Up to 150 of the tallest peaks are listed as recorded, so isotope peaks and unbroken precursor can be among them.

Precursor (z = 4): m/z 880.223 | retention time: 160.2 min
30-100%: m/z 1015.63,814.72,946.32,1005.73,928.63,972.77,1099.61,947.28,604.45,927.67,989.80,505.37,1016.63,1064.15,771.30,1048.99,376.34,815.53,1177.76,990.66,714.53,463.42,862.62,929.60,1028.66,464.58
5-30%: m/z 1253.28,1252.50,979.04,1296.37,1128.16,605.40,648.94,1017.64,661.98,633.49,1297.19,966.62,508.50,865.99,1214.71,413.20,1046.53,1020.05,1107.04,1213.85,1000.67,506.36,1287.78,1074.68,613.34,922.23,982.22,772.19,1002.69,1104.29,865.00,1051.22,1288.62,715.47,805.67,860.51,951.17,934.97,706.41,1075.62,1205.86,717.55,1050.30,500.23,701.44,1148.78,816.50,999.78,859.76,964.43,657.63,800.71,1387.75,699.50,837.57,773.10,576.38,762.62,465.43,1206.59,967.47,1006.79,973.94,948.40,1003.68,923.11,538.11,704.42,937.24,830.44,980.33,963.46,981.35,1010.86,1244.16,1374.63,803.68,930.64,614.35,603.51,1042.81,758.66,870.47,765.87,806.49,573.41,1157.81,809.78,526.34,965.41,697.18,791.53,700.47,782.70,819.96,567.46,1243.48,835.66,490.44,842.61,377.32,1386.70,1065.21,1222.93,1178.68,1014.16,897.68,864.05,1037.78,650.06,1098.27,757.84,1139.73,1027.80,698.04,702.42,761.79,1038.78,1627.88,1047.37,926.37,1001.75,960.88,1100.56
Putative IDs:
* (tmt)-MVLQNLSPEADLSPENMITMFPLLVEK(tmt): secure, 99%
Modified residues: a TMT 6/10/11-plex tag on the N-terminus and a TMT 6/10/11-plex tag on K27
Molecular formula: C152[13C]8H263N33[15N]2O46S3
Bond coverage: 15 of 26
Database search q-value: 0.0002
Protein match: Probable ATP-dependent RNA helicase DDX60 (DDX60, Q8IY21)
Taxon: Homo sapiens
Residues whose order the peaks leave open: M1-L3, N5-L6, P8-L12, E15-M17, I18-T19, P22-L23
Marked peaks:
* 376.34 = y1
* 377.32 = y1 13C
* 505.37 = y2
* 506.36 = y2 13C
* 573.41 = b3
* 604.45 = y3
* 605.40 = y3 13C
* 699.50 = y4-H2O
* 701.44 = b4
* 702.42 = b4 13C
* 717.55 = y4
* 814.72 = b13^2
* 897.68 = y13^2
* 927.67 = y6
* 928.63 = b6
* 929.60 = b6 13C
* 946.32 = y14^2
* 989.80 = y15^2
* 1015.63 = b7
* 1016.63 = b7 13C
* 1050.30 = b17^2
* 1074.68 = y7
* 1205.86 = y8
* 1222.93 = b20^2
* 1252.50 = y20^2
* 1627.88 = b13

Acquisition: The origin of the sample is Homo sapiens. Peptides were generated by digestion with trypsin. The spectra come from Orbitrap Fusion Lumos, and fragmentation was by CID. Fragment tolerance: 0.5 m/z.